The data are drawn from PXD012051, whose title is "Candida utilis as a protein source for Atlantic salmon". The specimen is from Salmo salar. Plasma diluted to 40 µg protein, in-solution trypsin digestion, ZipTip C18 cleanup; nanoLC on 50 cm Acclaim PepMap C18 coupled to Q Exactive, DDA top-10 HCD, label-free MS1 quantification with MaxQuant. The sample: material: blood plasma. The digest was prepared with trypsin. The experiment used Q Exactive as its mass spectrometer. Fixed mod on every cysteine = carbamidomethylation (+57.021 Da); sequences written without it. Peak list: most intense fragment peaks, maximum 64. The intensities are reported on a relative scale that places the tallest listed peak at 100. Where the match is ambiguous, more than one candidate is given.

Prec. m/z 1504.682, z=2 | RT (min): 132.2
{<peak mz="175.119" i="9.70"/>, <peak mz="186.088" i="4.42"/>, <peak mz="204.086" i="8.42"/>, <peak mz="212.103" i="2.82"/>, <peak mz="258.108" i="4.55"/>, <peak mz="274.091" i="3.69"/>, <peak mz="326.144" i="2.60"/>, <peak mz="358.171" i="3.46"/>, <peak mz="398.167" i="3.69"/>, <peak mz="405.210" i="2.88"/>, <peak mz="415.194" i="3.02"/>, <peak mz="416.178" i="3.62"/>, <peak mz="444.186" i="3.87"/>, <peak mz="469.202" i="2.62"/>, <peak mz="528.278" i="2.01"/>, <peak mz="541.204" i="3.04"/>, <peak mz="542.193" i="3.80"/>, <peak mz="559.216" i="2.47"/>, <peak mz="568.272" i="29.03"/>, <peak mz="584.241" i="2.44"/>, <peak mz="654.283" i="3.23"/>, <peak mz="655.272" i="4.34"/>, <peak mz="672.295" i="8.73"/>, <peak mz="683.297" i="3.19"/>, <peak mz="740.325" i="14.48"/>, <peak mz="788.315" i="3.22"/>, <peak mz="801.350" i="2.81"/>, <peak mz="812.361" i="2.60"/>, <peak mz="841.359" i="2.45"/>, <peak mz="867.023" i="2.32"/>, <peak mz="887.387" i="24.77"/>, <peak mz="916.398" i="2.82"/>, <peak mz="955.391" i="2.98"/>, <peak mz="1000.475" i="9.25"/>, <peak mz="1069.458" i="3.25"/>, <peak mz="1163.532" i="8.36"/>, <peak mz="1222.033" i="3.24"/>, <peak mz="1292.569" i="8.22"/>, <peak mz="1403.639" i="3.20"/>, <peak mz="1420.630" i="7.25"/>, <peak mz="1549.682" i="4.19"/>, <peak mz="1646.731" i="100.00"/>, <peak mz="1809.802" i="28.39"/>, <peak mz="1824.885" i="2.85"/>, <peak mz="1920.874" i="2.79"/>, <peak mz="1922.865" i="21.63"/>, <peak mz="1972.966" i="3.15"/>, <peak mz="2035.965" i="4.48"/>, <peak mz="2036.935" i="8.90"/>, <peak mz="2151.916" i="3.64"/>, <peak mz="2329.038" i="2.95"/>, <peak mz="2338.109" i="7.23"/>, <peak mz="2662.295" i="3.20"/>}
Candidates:
1) GQASAQEWDILYPEQEYIFGDYTER (confidence 99%)
Mods: none | Chemical formula: C136H190N32O46 | Calculated monoisotopic mass: 3007.3512 Da | Explained intensity: 80% | Bond coverage: 18 of 24 | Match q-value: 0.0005
Fragment ions:
175.119	y1+
186.088	b2+
258.108	QE internal
326.144	b4-H2O+
358.171	QASA internal
398.167	b5-NH3+
405.210	y3+
415.194	b5+
416.178	SAQE internal
444.186	QEW internal
528.278	WDIL internal
559.216	QEWD internal
568.272	y4+
654.283	b7-H2O+
655.272	b7-NH3+
672.295	b7+
683.297	y5+
740.325	y6+
887.387	y7+
955.391	b9-H2O+
1000.475	y8+
1069.458	b10-NH3+
1163.532	y9+
1292.569	y10+
1420.630	y11+
1549.682	y12+
1646.731	y13+
1809.802	y14+
1922.865	y15+
2035.965	y16+